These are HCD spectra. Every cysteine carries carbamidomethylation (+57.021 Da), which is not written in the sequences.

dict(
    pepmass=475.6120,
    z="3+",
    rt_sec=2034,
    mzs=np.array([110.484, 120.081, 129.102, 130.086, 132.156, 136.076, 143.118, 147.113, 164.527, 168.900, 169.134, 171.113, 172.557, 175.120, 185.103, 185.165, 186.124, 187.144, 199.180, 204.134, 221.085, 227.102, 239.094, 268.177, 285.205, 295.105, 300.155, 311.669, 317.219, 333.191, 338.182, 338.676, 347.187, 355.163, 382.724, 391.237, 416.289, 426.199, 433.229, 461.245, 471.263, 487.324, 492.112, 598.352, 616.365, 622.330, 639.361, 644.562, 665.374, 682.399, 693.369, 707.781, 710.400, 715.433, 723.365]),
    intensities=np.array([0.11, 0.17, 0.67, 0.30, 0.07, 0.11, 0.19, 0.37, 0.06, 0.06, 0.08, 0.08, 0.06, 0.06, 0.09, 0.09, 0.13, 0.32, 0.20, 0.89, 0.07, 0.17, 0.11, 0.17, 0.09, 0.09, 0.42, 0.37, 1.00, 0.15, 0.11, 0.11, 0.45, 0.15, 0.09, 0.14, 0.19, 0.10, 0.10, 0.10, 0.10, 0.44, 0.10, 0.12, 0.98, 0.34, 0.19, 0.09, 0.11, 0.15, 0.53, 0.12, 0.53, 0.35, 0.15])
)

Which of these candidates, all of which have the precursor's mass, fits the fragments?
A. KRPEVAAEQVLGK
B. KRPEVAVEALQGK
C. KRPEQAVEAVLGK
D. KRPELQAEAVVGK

Select C (KRPEQAVEAVLGK). A count of matched b and y ions gives 5 for A, 3 for B, 10 for C and 3 for D.

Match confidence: secure
Fragment matches: 129.102 y1-H2O, 130.086 y1-NH3, 143.118 AV-CO internal, 147.113 y1, 171.113 AV internal, 186.124 y2-H2O, 204.134 y2, 227.102 PE internal, 268.177 b2-NH3, 285.205 b2, 300.155 AVE internal, 311.669 b5-NH3++, 317.219 y3, 347.187 b6-NH3++, 355.163 PEQ internal, 416.289 y4, 426.199 PEQA internal, 461.245 b8-NH3++, 487.324 y5, 598.352 y6-H2O, 616.365 y6, 622.330 b5-NH3, 639.361 b5, 682.399 a6, 693.369 b6-NH3, 710.400 b6, 715.433 y7